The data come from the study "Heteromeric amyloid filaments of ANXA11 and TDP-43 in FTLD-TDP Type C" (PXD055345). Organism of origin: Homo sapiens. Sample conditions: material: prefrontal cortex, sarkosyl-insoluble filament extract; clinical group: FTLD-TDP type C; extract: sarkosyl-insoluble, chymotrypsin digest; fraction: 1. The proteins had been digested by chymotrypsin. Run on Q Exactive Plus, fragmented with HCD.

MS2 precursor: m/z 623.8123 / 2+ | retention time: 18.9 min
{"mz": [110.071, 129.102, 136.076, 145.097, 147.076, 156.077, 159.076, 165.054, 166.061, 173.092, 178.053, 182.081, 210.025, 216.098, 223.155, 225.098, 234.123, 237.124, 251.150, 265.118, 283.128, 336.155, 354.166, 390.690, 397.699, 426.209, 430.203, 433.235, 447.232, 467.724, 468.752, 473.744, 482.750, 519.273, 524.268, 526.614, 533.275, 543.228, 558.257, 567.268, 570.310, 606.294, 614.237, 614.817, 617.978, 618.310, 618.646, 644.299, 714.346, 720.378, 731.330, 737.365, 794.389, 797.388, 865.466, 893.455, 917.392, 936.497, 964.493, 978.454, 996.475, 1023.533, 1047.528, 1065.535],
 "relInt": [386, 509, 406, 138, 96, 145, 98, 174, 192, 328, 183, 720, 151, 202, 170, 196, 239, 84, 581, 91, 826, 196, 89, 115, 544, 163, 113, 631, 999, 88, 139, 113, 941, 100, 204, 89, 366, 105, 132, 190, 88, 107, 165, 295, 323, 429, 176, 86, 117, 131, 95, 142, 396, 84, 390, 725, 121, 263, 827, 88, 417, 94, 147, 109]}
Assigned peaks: 182.081 [y1 +Y], 283.128 [y2 +T], 354.166 [y3 +A], 996.475 [y9], 567.268 [y10^2 +H], 251.150 [b2 +LH], 737.365 [b6], 794.389 [b7 +G], 397.699 [b7^2], 893.455 [b8 +V], 447.232 [b8^2], 964.493 [b9 +A], 482.750 [b9^2], 1065.535 [b10 +T], 533.275 [b10^2], 265.118 [y2-H2O], 336.155 [y3-H2O], 978.454 [y9-H2O], 473.744 [b9-H2O^2], 1047.528 [b10-H2O], 524.268 [b10-H2O^2], 223.155 [a2], 865.466 [a8], 936.497 [a9], 145.097 [internal AT-CO], 173.092 [internal AT], 225.098 [internal HS], 110.071 [immonium H], 136.076 [immonium Y]
Match: LHSRNEGVATY
Match probability: 99%
Runners-up: nothing close
Modifications: none; Formula: C53H83N17O18; Calculated mass: 1245.6102 Da; Precursor error: -0.1 ppm; Share of listed intensity explained: 64%; Protein's organism: Homo sapiens; Measured neutral mass: 1245.610 Da; Residues the ladder does not order: S3-E6